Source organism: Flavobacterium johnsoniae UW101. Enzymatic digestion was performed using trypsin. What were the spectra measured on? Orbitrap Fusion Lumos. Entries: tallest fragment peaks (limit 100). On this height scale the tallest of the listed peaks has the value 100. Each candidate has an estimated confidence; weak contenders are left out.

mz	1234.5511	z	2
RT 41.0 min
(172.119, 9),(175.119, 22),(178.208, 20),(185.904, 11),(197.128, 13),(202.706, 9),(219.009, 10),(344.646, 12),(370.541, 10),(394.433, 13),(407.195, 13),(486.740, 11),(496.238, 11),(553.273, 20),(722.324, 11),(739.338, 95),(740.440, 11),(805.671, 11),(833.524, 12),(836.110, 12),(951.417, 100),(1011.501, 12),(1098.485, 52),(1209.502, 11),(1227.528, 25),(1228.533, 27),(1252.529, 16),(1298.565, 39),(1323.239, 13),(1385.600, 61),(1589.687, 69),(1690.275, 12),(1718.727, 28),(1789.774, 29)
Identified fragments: y1 = 175.119; y4 = 553.273; y6 = 739.338; y8 = 951.417; y9 = 1098.485; y10 = 1227.528; y11 = 1298.565; y12 = 1385.600; y14 = 1589.687; y15 = 1718.727; y16 = 1789.774; b2-H2O = 197.128; internal STFA = 407.195; y10+i = 1228.533
Assignment: LTESTFAEGFSAEFPN[+0.9840]GEYQSR - confident
Mods: deamidation on N16 | Theoretical neutral mass: 2467.0816 Da | Mass error: +2.5 ppm | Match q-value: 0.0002 | Protein match: Hypothetical lipoprotein (Fjoh_1896, A5FIN7) | Taxon: Flavobacterium johnsoniae